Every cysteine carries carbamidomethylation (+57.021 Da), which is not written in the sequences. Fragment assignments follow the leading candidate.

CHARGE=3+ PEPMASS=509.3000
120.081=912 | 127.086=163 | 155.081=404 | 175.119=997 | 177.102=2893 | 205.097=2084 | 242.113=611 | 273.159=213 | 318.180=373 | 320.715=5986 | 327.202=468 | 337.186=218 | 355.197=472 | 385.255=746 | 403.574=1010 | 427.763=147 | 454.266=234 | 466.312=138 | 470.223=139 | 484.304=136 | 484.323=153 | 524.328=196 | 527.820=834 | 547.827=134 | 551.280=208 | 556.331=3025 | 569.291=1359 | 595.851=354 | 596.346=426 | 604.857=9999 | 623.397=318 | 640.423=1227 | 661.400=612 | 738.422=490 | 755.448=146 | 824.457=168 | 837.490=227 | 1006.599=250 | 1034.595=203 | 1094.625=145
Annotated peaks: 175.119: y1 +R | 385.255: y3 +PI | 640.423: y5 +VR | 320.715: y5²⁺ | 755.448: y6 +D | 427.763: y7²⁺ +V | 484.304: y8²⁺ +L | 527.820: y9²⁺ +S | 556.331: y10²⁺ +G | 604.857: y11²⁺ +P | 403.574: y11³⁺ | 661.400: y12²⁺ +L | 205.097: b2 +GF | 318.180: b3 +L | 524.328: y4-NH3 | 623.397: y5-NH3 | 738.422: y6-NH3 | 837.490: y7-NH3 | 1094.625: y10-NH3 | 595.851: y11-H2O²⁺ | 596.346: y11-NH3²⁺ | 177.102: a2 | 127.086: int. PG-CO | 155.081: int. PG | 242.113: int. PGS | 355.197: int. LPGS | 454.266: int. PGSLV | 466.312: int. VRPI | 569.291: int. PGSLVD | 120.081: F immonium
Candidate sequences:
1) GFLPGSLVDVRPIR (high, 99%)
Modified residues: none | Precursor error: +0.3 ppm | Cleavages seen: 10 of 13 | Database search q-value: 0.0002 | Observed mass: 1524.878 Da

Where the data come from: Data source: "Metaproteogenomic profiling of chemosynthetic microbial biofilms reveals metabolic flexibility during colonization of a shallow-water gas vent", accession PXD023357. Conditions of this sample: organism: microbial mat metagenome (Epsilon- and Gammaproteobacteria); material: filamentous microbial biofilm; setting: shallow-water marine gas vent, about 3 m depth; extract: total protein, Laemmli buffer and urea, in-gel trypsin digest; method: label-free nanoLC-MS/MS, C18, Q Exactive HF, data-dependent acquisition. Proteins were subjected to digestion with trypsin.